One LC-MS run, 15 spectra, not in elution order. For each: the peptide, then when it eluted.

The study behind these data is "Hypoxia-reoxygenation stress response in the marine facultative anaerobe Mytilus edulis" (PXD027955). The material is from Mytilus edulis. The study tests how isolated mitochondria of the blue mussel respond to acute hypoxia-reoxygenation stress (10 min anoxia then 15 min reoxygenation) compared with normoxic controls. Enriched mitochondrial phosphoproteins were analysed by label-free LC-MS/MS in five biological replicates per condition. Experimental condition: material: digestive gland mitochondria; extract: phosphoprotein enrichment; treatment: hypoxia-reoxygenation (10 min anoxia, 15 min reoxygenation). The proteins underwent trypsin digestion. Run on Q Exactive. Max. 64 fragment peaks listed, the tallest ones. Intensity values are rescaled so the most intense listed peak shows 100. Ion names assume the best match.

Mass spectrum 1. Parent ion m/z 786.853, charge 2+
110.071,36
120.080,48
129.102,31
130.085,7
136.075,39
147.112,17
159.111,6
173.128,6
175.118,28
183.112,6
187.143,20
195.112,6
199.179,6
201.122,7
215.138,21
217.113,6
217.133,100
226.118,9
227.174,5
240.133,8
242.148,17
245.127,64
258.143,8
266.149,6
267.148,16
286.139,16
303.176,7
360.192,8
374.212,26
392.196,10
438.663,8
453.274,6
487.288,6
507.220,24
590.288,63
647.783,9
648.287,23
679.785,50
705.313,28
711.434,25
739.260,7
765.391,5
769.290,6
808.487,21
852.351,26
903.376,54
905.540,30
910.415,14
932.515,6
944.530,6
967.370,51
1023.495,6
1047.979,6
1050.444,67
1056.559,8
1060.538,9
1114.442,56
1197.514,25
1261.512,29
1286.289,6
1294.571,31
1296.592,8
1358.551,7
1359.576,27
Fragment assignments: y1 (175.118), y2 (303.176), y3 (374.212), y5 (590.288), y6 (705.313), y7 (852.351), y8 (967.370), y9 (1114.442), y10 (1261.512), y11 (1358.551), y11²⁺ (679.785), b2 (215.138), y8-CH4SO (903.376), y9-CH4SO (1050.444), y10-CH4SO (1197.514), y11-CH4SO (1294.571), y11-CH4SO²⁺ (647.783), a2 (187.143), PFF internal (392.196), PFFD internal (507.220), immonium F (120.080)
Candidates, best first:
- LTPFFDM(ox)DSEAQR: 99%
RT: 91.0 min

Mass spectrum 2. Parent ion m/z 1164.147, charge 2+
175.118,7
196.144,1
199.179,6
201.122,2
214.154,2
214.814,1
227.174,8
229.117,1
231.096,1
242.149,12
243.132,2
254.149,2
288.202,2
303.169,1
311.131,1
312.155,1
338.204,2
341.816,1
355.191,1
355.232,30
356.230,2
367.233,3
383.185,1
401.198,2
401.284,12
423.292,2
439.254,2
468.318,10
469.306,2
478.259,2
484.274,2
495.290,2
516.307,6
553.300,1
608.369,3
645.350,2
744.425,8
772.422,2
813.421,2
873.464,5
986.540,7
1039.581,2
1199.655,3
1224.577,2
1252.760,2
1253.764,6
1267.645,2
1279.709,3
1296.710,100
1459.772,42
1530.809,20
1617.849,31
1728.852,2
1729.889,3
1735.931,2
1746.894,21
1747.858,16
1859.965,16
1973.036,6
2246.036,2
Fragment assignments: y1 (175.118), y2 (288.202), y3 (401.284), y4 (516.307), y5 (645.350), y6 (744.425), y7 (873.464), y8 (986.540), y10 (1199.655), y11 (1296.710), y12 (1459.772), y13 (1530.809), y14 (1617.849), y15 (1746.894), y16 (1859.965), y17 (1973.036), b2 (227.174), b3 (355.232), b4 (468.318), y15-H2O (1728.852), b3-NH3 (338.204), a2 (199.179), EV-CO internal (201.122), LQ-CO internal (214.154), EV internal (229.117), LQ internal (242.149), LE internal (243.132), LESA internal (401.198), QILE internal (484.274)
Candidates, best first:
- LLQILESAYPNVLEVEDLIR: 99%
RT: 149.4 min

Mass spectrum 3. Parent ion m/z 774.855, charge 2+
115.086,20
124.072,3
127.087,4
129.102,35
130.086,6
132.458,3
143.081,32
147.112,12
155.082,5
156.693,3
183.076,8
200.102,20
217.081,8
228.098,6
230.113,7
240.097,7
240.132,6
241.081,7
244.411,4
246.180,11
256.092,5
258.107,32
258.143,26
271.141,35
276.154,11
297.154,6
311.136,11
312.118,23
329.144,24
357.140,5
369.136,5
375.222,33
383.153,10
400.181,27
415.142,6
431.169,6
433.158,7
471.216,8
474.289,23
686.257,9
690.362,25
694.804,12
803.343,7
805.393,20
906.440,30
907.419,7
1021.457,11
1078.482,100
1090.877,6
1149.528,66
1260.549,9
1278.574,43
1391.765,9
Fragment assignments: y1 (147.112), y2 (276.154), y3 (375.222), y4 (474.289), y6 (690.362), y7 (805.393), y8 (906.440), y9 (1021.457), y10 (1078.482), y11 (1149.528), y12 (1278.574), b2 (143.081), b3 (271.141), b4 (400.181), b5 (471.216), y1-H2O (129.102), y1-NH3 (130.086), y2-H2O (258.143), y12-H2O (1260.549), y13-H2O²⁺ (694.804), b4-NH3 (383.153), a2 (115.086), AQ internal (200.102), DT internal (217.081), QE-CO internal (230.113), QE-H2O internal (240.097), QE internal (258.107), AQE-H2O internal (311.136), AQE internal (329.144), TDSE internal (433.158)
Candidates, best first:
- AAQEAGDTDSEVVEK: 99%
RT: 30.9 min

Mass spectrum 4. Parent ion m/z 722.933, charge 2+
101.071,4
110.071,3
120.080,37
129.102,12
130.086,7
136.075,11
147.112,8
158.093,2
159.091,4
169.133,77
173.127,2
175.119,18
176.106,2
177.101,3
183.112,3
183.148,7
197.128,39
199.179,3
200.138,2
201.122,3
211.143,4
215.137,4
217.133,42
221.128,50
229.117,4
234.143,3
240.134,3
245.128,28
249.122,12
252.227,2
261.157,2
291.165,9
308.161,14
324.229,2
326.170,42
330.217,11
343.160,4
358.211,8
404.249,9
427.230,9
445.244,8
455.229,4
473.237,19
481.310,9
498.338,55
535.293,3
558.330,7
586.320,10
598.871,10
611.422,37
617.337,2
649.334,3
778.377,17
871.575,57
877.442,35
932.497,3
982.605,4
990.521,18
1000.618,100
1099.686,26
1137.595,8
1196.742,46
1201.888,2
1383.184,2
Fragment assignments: y1 (175.119), y4 (498.338), y5 (611.422), y7 (871.575), y8 (1000.618), y9 (1099.686), y10 (1196.742), y10²⁺ (598.871), b2 (249.122), b4 (445.244), y1-NH3 (158.093), y4-NH3 (481.310), y8-H2O (982.605), b4-H2O (427.230), a2 (221.128), PV-CO internal (169.133), IP-CO internal (183.148), PV internal (197.128), VE-CO internal (201.122), IP internal (211.143), FP-CO internal (217.133), VE internal (229.117), FP internal (245.128), FL internal (261.157), PVE-H2O internal (308.161), LIP internal (324.229), PVE internal (326.170), FPVE internal (473.237), PVEFL internal (586.320), immonium F (120.080)
Candidates, best first:
- TFPVEFLIPLLR: 99%
RT: 150.6 min

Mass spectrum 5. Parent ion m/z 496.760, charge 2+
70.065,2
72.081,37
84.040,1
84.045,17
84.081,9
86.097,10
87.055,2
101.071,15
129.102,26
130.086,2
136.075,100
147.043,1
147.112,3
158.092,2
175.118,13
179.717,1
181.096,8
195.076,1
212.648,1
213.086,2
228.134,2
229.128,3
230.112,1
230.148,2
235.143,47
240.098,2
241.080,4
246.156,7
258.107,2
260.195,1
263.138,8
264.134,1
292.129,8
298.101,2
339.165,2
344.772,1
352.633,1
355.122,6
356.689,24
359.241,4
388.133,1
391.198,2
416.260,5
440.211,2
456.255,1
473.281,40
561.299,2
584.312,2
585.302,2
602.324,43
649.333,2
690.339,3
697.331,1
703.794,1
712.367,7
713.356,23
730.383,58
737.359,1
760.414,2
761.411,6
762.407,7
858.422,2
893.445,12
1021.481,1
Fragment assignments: y1 (175.118), y2 (246.156), y3 (359.241), y4 (416.260), y5 (473.281), y6 (602.324), y7 (730.383), y8 (893.445), b2 (263.138), b3 (391.198), y1-NH3 (158.092), y2-NH3 (229.128), y5-NH3 (456.255), y6-H2O (584.312), y6-NH3 (585.302), y7-H2O (712.367), y7-NH3 (713.356), y7-H2O²⁺ (356.689), a2 (235.143), GGL internal (228.134), QE-CO internal (230.112), QE-H2O internal (240.098), QE internal (258.107), YQ-CO internal (264.134), YQ internal (292.129), immonium V (72.081), immonium E-H2O (84.045), immonium L/I (86.097), immonium Q (101.071), immonium Y (136.075)
Candidates, best first:
- VYQEGGLAR: 99%
RT: 30.0 min

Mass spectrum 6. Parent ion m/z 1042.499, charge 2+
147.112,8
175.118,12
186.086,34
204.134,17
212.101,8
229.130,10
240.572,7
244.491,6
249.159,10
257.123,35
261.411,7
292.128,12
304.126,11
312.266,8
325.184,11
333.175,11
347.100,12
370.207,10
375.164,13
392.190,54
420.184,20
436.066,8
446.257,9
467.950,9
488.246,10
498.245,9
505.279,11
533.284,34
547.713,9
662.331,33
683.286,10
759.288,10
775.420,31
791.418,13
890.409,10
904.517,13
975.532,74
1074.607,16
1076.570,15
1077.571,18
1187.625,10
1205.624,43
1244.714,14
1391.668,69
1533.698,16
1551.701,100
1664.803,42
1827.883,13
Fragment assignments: y1 (147.112), y2 (204.134), y3 (333.175), y4 (446.257), y5 (533.284), y6 (662.331), y7 (775.420), y9 (975.532), y10 (1076.570), y11 (1205.624), y13 (1391.668), y15 (1664.803), y16 (1827.883), b3 (186.086), b4 (257.123), b5 (420.184), b15 (1551.701), y11-H2O (1187.625), b15-H2O (1533.698), a4 (229.130), a5 (392.190), GAY internal (292.128), C(cam)GE internal (347.100), y10 isotope (1077.571)
Candidates, best first:
- GAGAYIC(cam)GEETSLIESLEGK: 99%
RT: 128.5 min

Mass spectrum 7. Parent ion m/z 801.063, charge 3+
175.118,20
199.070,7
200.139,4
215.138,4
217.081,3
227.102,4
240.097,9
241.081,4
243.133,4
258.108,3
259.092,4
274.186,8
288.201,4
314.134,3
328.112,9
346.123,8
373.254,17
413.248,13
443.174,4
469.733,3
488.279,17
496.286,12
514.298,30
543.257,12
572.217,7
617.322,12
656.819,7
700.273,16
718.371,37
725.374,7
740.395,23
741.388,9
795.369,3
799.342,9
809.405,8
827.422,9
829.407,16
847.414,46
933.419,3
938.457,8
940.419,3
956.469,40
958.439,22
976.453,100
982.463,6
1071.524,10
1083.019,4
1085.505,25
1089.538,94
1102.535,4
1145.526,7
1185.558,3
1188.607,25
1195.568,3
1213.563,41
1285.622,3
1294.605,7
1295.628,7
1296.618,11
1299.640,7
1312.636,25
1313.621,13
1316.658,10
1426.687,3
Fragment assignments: y1 (175.118), y2 (274.186), y3 (373.254), y4 (488.279), y5 (617.322), y6 (718.371), y7 (847.414), y8 (976.453), y9 (1089.538), y10 (1188.607), y11 (1316.658), b4 (413.248), b5 (514.298), b7 (740.395), b8 (827.422), b9 (956.469), b10 (1085.505), b10²⁺ (543.257), b11 (1213.563), b12 (1312.636), b12²⁺ (656.819), y7-H2O (829.407), y8-H2O (958.439), y9-H2O (1071.524), y11-NH3 (1299.640), b5-H2O (496.286), b8-H2O (809.405), b9-H2O (938.457), b9-H2O²⁺ (469.733), ES-H2O internal (199.070), IE-CO internal (215.138), ES internal (217.081), PE internal (227.102), EQ-H2O internal (240.097), EE-H2O internal (241.081), IE internal (243.133), EQ internal (258.108), EE internal (259.092), PES internal (314.134), ESE-H2O internal (328.112), ESE internal (346.123), PESE internal (443.174), PESEE internal (572.217), PESEEQ internal (700.273)
Candidates, best first:
- KGQVTPESEEQVIEETEDVVR: 99%
RT: 93.5 min

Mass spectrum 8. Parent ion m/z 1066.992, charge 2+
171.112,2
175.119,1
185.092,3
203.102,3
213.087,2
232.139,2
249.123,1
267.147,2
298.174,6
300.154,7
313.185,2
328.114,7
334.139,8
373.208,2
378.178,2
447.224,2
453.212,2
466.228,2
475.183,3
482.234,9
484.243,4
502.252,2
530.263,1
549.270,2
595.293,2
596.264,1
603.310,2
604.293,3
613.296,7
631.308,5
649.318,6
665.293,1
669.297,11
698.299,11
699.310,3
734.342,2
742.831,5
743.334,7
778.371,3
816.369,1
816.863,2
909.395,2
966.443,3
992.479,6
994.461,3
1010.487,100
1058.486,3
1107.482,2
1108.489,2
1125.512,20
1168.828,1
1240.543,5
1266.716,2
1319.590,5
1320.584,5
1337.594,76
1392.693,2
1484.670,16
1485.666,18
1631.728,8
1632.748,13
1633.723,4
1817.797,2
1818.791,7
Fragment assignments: y1 (175.119), y2 (232.139), y4 (482.234), y6 (698.299), y9 (1010.487), y10 (1125.512), y11 (1240.543), y12 (1337.594), y12²⁺ (669.297), y13 (1484.670), y13²⁺ (742.831), y14 (1631.728), y14²⁺ (816.369), y16 (1817.797), y16²⁺ (909.395), b2 (203.102), b4 (373.208), b5 (502.252), b6 (649.318), y3-NH3 (378.178), y9-H2O (992.479), y10-NH3 (1108.489), y12-H2O (1319.590), y12-NH3 (1320.584), b2-H2O (185.092), b3-H2O (298.174), b5-H2O (484.243), b6-H2O (631.308), b7-H2O (778.371), b15-H2O (1633.723), precursor-NH3²⁺ (1058.486), LG internal (171.112), PD internal (213.087), LGE internal (300.154), PSK internal (313.185), PDD internal (328.114), GEF internal (334.139), LGEF internal (447.224), FPDD internal (475.183), y13²⁺ isotope (743.334), y13 isotope (1485.666)
Candidates, best first:
- TTLGEFFPDDPSKSESYGR: 99%
RT: 99.1 min

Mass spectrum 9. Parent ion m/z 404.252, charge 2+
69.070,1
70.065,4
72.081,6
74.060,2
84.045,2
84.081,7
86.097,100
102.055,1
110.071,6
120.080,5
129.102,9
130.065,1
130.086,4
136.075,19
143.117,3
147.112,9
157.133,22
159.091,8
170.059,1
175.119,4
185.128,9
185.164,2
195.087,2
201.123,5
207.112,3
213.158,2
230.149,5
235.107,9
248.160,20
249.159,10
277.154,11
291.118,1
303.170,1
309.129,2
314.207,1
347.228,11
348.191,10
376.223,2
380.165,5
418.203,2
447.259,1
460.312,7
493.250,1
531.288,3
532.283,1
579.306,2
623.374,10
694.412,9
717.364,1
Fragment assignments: y1 (147.112), y2 (248.160), y3 (347.228), y4 (460.312), y5 (623.374), y6 (694.412), b2 (185.128), b3 (348.191), y1-H2O (129.102), y1-NH3 (130.086), y2-H2O (230.149), a2 (157.133), LV-CO internal (185.164), VT internal (201.123), AY-CO internal (207.112), LV internal (213.158), AY internal (235.107), YL-CO internal (249.159), YL internal (277.154), LVT internal (314.207), YLV internal (376.223), AYLV internal (447.259), immonium V (72.081), immonium T (74.060), immonium K-NH3 (84.081), immonium L/I (86.097), immonium Y (136.075)
Candidates, best first:
- LAYLVTK: 99%
RT: 52.3 min

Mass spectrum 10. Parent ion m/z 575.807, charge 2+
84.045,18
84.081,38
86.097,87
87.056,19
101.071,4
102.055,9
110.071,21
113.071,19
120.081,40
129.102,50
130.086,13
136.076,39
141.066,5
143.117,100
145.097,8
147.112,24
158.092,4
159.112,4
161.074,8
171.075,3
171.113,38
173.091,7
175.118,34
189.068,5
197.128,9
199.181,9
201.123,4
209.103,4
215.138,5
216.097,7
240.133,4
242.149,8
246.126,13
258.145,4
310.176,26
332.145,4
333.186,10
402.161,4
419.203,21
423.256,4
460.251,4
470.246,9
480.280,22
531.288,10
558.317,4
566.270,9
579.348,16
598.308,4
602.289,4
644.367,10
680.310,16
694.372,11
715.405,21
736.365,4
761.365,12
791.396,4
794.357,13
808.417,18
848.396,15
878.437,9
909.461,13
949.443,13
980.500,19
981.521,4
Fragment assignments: y1 (147.112), y2 (310.176), y3 (423.256), y4 (480.280), y5 (579.348), y6 (694.372), y7 (808.417), y8 (909.461), y9 (980.500), b2 (171.113), b3 (242.149), y1-H2O (129.102), y1-NH3 (130.086), y7-NH3 (791.396), a2 (143.117), AT-CO internal (145.097), AT internal (173.091), TN internal (216.097), ATND internal (402.161), immonium K-NH3 (84.081), immonium L/I (86.097), immonium N (87.056), immonium Y (136.076)
Candidates, best first:
- GIATNDVGIYK: 99%
RT: 58.9 min

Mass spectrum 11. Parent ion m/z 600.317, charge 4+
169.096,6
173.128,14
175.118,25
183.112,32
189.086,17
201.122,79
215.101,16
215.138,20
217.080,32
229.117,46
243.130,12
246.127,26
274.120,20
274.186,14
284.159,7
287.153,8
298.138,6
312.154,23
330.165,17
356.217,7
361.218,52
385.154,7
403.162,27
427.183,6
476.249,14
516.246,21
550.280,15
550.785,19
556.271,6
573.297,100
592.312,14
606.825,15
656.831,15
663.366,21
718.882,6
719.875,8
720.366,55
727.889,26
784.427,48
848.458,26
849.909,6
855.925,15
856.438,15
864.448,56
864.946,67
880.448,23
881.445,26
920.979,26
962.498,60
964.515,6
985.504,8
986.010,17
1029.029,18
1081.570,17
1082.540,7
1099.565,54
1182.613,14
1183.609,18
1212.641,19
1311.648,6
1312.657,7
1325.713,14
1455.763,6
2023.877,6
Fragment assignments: y1 (175.118), y2 (274.186), y3 (361.218), y4 (476.249), y5 (573.297), y5²⁺ (287.153), y6 (720.366), y7 (848.458), y8 (962.498), y9 (1099.565), y9²⁺ (550.280), y10 (1212.641), y10²⁺ (606.825), y11 (1325.713), y11²⁺ (663.366), y12²⁺ (727.889), y13²⁺ (784.427), y14²⁺ (864.448), y15²⁺ (920.979), y16²⁺ (985.504), y17²⁺ (1029.029), b2 (229.117), b12²⁺ (718.882), y5-NH3 (556.271), y9-H2O (1081.570), y9-NH3 (1082.540), y14-NH3²⁺ (855.925), a2 (201.122), SE-CO internal (189.086), EI-CO internal (215.138), SE internal (217.080), EI internal (243.130), IC(cam)-CO internal (246.127), IC(cam) internal (274.120), LSE-H2O internal (312.154), LSE internal (330.165), LEL internal (356.217), EIC(cam)-H2O internal (385.154), EIC(cam) internal (403.162), EIC(cam)L internal (516.246), y9²⁺ isotope (550.785), y14²⁺ isotope (864.946), y16²⁺ isotope (986.010)
Candidates, best first:
- LDLSEIC(cam)LELLHNKFPDSVR: 99%
RT: 132.9 min

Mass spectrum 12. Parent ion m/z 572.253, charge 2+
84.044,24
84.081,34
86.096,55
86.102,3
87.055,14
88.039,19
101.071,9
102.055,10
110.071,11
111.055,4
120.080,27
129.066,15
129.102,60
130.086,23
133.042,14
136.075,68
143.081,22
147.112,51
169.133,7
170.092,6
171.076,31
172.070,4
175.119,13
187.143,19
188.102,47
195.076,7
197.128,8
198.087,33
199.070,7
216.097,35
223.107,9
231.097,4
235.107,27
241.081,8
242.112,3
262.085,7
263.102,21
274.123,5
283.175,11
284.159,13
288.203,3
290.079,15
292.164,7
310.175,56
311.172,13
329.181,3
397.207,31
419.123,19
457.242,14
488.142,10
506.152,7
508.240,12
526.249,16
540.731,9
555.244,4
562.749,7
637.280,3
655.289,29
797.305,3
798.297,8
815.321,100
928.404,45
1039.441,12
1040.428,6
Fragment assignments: y1 (147.112), y2 (310.175), y3 (397.207), y4 (526.249), y5 (655.289), y6 (815.321), y7 (928.404), b2 (216.097), b3 (329.181), y1-H2O (129.102), y1-NH3 (130.086), y2-H2O (292.164), y4-H2O (508.240), y5-H2O (637.280), y6-H2O (797.305), y6-NH3 (798.297), b2-H2O (198.087), b2-NH3 (199.070), b3-H2O (311.172), a1 (87.055), a2 (188.102), C(cam)E-CO internal (262.085), IC(cam) internal (274.123), C(cam)E internal (290.079), C(cam)EE internal (419.123), C(cam)EES internal (506.152), immonium E-H2O (84.044), immonium K-NH3 (84.081), immonium L/I (86.096), immonium E (102.055), immonium C(cam) (133.042), immonium Y (136.075)
Candidates, best first:
- NTIC(cam)EESYK: 99%
RT: 31.6 min

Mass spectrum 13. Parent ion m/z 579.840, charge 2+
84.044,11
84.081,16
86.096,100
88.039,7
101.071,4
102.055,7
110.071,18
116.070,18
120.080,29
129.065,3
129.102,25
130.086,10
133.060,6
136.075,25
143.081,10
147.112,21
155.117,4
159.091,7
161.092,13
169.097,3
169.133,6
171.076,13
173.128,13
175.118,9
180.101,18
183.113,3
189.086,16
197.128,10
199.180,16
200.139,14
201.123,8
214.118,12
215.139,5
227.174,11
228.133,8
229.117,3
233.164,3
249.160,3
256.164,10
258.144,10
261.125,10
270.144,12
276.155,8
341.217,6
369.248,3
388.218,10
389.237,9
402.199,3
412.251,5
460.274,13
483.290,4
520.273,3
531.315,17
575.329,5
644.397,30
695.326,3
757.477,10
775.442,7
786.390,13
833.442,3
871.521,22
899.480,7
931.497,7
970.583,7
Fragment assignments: y1 (147.112), y2 (276.155), y3 (389.237), y4 (460.274), y5 (531.315), y6 (644.397), y7 (757.477), y8 (871.521), y9 (970.583), b2 (189.086), b4 (402.199), y1-H2O (129.102), y1-NH3 (130.086), y2-H2O (258.144), b2-H2O (171.076), b3-H2O (270.144), a2 (161.092), AA internal (143.081), TV-CO internal (173.128), TV-H2O internal (183.113), IL-CO internal (199.180), NI-CO internal (200.139), TV internal (201.123), VN internal (214.118), IL internal (227.174), NI internal (228.133), LAA internal (256.164), NIL internal (341.217), ILAA internal (369.248), NILA internal (412.251), immonium E-H2O (84.044), immonium K-NH3 (84.081), immonium L/I (86.096), immonium E (102.055)
Candidates, best first:
- STVNILAALEK: 99%
RT: 100.9 min

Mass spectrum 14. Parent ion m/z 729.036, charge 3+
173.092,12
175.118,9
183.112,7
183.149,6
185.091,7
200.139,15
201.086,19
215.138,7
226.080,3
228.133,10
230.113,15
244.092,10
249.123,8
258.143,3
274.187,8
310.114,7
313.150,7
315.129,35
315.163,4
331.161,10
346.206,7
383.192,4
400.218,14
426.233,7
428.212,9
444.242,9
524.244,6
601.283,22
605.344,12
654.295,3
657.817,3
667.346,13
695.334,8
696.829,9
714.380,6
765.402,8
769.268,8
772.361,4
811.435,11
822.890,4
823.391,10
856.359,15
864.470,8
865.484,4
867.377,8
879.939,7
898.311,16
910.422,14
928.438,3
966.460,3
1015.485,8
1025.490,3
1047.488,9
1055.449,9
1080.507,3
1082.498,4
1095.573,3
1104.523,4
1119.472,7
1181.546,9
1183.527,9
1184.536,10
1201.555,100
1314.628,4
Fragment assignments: y3 (346.206), y6 (695.334), y7 (823.391), y8 (910.422), y9 (1047.488), y9²⁺ (524.244), y11 (1201.555), y11²⁺ (601.283), y12 (1314.628), y12²⁺ (657.817), y15²⁺ (822.890), b2 (201.086), b3 (315.129), b4 (428.212), y2-NH3 (258.143), y11-NH3 (1184.536), a2 (173.092), a4 (400.218), NI-CO internal (200.139), LT internal (215.138), EN-H2O internal (226.080), NI internal (228.133), TQ internal (230.113), EN internal (244.092), TTQ-H2O internal (313.150), TTQ internal (331.161), LTTQ internal (444.242), PGHSQF internal (654.295)
Candidates, best first:
- AENILTTQIPGHSQFSDAQK: 99%
RT: 78.8 min

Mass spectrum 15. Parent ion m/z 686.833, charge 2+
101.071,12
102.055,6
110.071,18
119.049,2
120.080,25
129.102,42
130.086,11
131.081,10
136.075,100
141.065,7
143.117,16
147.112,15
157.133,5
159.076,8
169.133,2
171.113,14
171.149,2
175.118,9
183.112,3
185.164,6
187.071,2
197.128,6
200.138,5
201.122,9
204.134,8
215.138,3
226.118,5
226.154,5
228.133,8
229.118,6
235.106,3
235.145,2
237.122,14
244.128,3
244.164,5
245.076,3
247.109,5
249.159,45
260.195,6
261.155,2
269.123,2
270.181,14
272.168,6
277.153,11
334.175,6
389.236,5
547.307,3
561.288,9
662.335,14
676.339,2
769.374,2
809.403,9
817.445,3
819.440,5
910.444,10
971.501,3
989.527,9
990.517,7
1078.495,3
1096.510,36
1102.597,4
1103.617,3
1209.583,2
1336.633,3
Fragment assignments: y1 (147.112), y2 (260.195), y3 (389.236), y5 (561.288), y6 (662.335), y7 (809.403), y8 (910.444), y10 (1096.510), y11 (1209.583), b2 (277.153), b3 (334.175), y1-H2O (129.102), y1-NH3 (130.086), y10-H2O (1078.495), a2 (249.159), TG-CO internal (131.081), TG-H2O internal (141.065), LG-CO internal (143.117), TG internal (159.076), LG internal (171.113), GE internal (187.071), DE internal (245.076), immonium E (102.055), immonium F (120.080), immonium Y (136.075)
Candidates, best first:
- YLGETFTGDELK: 99%
RT: 87.0 min